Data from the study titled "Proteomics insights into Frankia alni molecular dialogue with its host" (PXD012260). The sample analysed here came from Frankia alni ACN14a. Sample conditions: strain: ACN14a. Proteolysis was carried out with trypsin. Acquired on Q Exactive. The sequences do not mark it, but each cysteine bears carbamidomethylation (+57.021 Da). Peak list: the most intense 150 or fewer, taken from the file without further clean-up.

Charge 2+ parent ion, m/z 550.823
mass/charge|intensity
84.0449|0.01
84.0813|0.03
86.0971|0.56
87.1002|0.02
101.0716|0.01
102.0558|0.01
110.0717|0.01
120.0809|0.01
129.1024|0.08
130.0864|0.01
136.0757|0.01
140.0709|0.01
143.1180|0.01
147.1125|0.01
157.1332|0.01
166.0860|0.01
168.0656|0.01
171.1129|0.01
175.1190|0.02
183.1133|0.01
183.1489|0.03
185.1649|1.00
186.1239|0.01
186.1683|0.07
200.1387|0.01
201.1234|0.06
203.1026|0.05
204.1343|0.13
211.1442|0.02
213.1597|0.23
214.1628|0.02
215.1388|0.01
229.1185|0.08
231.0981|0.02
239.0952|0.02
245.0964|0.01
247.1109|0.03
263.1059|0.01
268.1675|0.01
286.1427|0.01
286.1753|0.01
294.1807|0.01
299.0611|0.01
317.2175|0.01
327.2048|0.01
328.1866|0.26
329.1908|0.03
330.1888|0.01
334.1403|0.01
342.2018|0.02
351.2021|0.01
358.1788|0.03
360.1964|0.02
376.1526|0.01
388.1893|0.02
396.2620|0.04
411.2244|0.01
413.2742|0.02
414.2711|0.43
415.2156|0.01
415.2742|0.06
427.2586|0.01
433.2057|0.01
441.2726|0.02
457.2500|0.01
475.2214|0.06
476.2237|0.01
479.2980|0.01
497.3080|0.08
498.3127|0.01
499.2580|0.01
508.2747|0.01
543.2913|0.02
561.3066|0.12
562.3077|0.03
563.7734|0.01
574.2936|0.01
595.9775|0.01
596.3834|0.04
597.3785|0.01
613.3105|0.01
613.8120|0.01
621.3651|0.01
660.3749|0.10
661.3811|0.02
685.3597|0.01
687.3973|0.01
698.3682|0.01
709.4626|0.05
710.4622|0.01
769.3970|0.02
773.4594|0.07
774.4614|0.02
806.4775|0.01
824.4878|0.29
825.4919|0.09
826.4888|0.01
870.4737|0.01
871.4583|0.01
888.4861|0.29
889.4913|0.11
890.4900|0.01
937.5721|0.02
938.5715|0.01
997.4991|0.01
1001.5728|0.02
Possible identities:
1. VIDLVM(ox)PIGK - 0.99
Modified residues: oxidation on M6
Elemental formula: C50H89N11O14S
Calculated mass: 1099.6311 Da
Precursor neutral mass: 1099.631 Da
Assignments:
185.1649  a2
86.0971  Imm-L/I
414.2711  y4
888.4861  y8
824.4878  y8-CH4SO
328.1866  b3
213.1597  b2
204.1343  y2
561.3066  y5
889.4913  y8 isotope
660.3749  y6
825.4919  y8-CH4SO isotope
229.1185  internal-ID
129.1024  y1-H2O
497.3080  y5-CH4SO
186.1683  a2 isotope
773.4594  y7
475.2214  internal-DLVM(ox)
201.1234  internal-ID-CO
415.2742  y4 isotope
709.4626  y7-CH4SO
396.2620  y4-H2O
183.1489  internal-PI-CO
247.1109  internal-VM(ox)
329.1908  b3 isotope
84.0813  Imm-K-NH3
562.3077  y5 isotope
358.1788  internal-M(ox)PI
214.1628  b2 isotope
661.3811  y6 isotope
937.5721  y9-CH4SO
87.1002  Imm-L/I isotope
1001.5728  y9
211.1442  internal-PI
774.4614  y7 isotope
413.2742  a4
342.2018  internal-IDL
360.1964  internal-LVM(ox)
441.2726  b4
186.1239  y2-H2O
890.4900  y8 2nd isotope
245.0964  internal-M(ox)P
147.1125  y1
268.1675  internal-PIG
317.2175  y3
143.1180  internal-IG-CO
498.3127  y5-CH4SO isotope
710.4622  y7-CH4SO isotope
938.5715  y9-CH4SO isotope
130.0864  y1-NH3
870.4737  y8-H2O
826.4888  y8-CH4SO 2nd isotope
171.1129  internal-IG
871.4583  y8-NH3
476.2237  internal-DLVM(ox) isotope
457.2500  internal-LVM(ox)P